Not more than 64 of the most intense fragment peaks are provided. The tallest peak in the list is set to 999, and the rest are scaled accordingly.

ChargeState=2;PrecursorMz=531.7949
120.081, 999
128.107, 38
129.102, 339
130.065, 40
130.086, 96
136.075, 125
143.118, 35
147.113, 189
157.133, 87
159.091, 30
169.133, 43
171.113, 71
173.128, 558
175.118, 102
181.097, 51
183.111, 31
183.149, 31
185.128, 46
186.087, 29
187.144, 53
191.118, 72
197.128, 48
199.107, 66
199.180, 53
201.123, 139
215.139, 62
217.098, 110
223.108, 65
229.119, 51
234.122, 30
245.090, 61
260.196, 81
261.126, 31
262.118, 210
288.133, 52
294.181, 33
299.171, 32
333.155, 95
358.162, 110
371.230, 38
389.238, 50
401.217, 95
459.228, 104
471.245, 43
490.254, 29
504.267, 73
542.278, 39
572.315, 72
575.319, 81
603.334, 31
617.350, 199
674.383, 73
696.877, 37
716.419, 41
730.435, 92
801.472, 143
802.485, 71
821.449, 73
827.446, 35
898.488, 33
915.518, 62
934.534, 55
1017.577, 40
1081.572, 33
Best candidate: FNAILDELK, confident, 99%
Mods: none; Precursor error: -0.4 ppm; Bond coverage: 8 of 8; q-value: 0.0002; Precursor neutral mass: 1061.575 Da; Order taken from the database: none
Peak annotations: 120.081 -> imm F | 129.102 -> y1-H2O | 130.086 -> y1-NH3 | 147.113 -> y1 | 157.133 -> internal AI-CO | 185.128 -> internal AI | 186.087 -> internal NA | 229.119 -> internal LD | 234.122 -> a2 | 245.090 -> b2-NH3 | 260.196 -> y2 | 262.118 -> b2 | 299.171 -> internal NAI | 333.155 -> b3 | 358.162 -> internal LDE | 371.230 -> y3-H2O | 389.238 -> y3 | 471.245 -> internal ILDE | 504.267 -> y4 | 617.350 -> y5 | 730.435 -> y6 | 801.472 -> y7 | 898.488 -> y8-NH3 | 915.518 -> y8
Likely also present: SIPTIM[+15.9949]IFVNGEKK, charge 3, m/z 531.63; its peaks: 201.123 -> b2 | 674.383 -> y6 | 821.449 -> y7 | 934.534 -> y8 | 1081.572 -> y9

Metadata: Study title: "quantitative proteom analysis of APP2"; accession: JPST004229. The sample derives from Arabidopsis thaliana. Enzyme: trypsin. The measurements used Orbitrap Exploris 480 as the mass spectrometer and HCD for fragmentation.